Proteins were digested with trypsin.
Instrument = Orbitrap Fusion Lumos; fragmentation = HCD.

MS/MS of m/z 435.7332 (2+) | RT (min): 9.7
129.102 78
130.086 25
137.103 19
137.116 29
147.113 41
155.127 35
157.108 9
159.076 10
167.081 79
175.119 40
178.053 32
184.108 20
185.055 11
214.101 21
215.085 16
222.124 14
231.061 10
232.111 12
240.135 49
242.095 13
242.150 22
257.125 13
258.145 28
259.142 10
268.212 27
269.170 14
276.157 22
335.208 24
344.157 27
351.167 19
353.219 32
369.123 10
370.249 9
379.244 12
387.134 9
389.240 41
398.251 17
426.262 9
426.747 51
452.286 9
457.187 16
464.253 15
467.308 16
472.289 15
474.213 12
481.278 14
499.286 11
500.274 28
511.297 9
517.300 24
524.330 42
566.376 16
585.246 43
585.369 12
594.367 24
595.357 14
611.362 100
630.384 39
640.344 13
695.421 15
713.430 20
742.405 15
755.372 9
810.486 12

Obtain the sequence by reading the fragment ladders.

The precursor ion (m/z 435.7332, charge 2+) has a neutral mass of 869.452 Da.

y ions read from the C-terminal end; the starting point is water plus a proton (19.018):
y1 155.127: +136.109 = K(+8.01)
y2 268.212: +113.085 = L/I
y4 467.308: +199.096 = a mass that would fit A + Q
y5 524.330: +57.022 = G
y6 611.362: +87.032 = S
y7 742.405: +131.043 = M
Last y -> MH+ (whole peptide): 128.05 = Q

Sequence with mass gaps: QMSG<gap 199.096>LK(+8.01). Each L may be isoleucine.

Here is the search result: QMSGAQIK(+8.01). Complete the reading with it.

199.096: AQ, 199.096 by calculation
Whole peptide: calculated 869.452 Da, measured 869.452.

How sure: 0.99
Peak labels: 611.362 -> y6; 585.246 -> b6-H2O; 524.330 -> y5; 155.127 -> y1; 137.116 -> y1-H2O; 344.157 -> int. SGAQ; 268.212 -> y2; 467.308 -> y4; 457.187 -> b5-H2O; 742.405 -> y7; 242.095 -> b2-H2O; 257.125 -> int. GAQ; 379.244 -> y3-NH3; 232.111 -> a2; 387.134 -> b4-NH3